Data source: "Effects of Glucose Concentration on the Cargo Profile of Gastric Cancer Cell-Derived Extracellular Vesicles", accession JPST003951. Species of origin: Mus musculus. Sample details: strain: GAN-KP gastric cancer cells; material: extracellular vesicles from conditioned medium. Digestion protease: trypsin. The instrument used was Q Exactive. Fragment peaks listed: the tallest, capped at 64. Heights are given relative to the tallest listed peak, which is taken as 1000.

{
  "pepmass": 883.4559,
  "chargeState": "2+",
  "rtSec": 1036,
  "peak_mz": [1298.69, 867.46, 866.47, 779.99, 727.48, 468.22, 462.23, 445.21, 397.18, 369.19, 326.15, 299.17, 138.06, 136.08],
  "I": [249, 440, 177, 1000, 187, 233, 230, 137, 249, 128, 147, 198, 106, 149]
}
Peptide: TSHAAPAATSGFVGAVGHK [0.60]; else none of these [0.40]
Neutral mass: 1764.897 Da
Assignments: 326.15 b3; 369.19 a4; 397.18 b4; 468.22 b5; 1298.69 y14